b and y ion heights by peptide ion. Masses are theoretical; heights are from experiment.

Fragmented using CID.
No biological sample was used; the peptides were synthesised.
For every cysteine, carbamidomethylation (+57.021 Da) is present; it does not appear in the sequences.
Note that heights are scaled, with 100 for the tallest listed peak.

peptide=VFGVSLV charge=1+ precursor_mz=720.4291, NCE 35
247.144 5 b2
304.166 10 b3
318.202 3 y3
403.234 20 b4
417.271 2 y4
474.292 8 y5
490.266 9 b5
603.350 100 b6
621.361 4 y6

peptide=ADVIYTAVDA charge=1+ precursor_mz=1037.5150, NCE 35
399.224 1 b4
476.235 2 y5
562.287 5 b5
639.298 6 y6
663.335 10 b6
734.372 40 b7
752.383 2 y7
833.440 100 b8
851.451 2 y8
948.467 45 b9

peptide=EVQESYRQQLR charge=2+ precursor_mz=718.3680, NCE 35
288.203 5 y2
350.714 1 y5^2
357.177 3 b3
416.262 8 y3
432.246 3 y6^2
475.762 55 y7^2
486.219 2 b4
540.283 5 y8^2
544.320 24 y4
573.251 2 b5
574.770 2 b9^2
604.313 6 y9^2
631.312 2 b10^2
653.847 100 y10^2
700.421 7 y5
892.416 10 b7
950.517 2 y7
1020.474 7 b8
1148.533 11 b9
1261.617 21 b10

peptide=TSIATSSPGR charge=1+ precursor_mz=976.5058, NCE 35
302.171 7 b3
329.193 100 y3
373.208 13 b4
416.225 76 y4
474.256 4 b5
503.257 51 y5
561.288 10 b6
604.305 46 y6
648.320 35 b7
675.342 22 y7
745.373 5 b8
788.426 46 y8
802.394 23 b9
875.458 73 y9

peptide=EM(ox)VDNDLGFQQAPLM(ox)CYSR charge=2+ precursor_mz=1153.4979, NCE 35
425.214 1 y3
585.245 7 y4
720.250 2 b6
732.280 5 y5
833.335 3 b7
845.364 2 y6
890.356 1 b8
942.417 100 y7
1013.454 34 y8
1015.459 6 y17^2
1037.424 4 b9
1141.513 12 y9
1165.483 1 b10
1269.571 20 y10
1293.542 7 b11
1364.579 21 b12
1416.640 7 y11
1473.661 28 y12
1574.716 2 b14
1586.745 8 y13
1701.772 3 y14
1721.751 2 b15
1815.815 2 y15
1930.842 1 y16

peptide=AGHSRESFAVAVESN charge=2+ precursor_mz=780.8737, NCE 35
349.135 8 y3
448.204 7 y4
472.223 4 b9^2
509.258 2 b5
519.241 22 y5
521.757 18 b10^2
557.275 68 b11^2
606.810 53 b12^2
618.309 9 y6
638.300 3 b6
648.315 7 y12^2
671.331 83 b13^2
689.346 7 y7
714.847 54 b14^2
716.844 17 y13^2
725.333 5 b7
745.355 4 y14^2
836.415 2 y8
872.401 14 b8
943.438 20 b9
1042.506 100 b10
1113.544 33 b11
1212.612 45 b12
1295.623 2 y12
1341.655 4 b13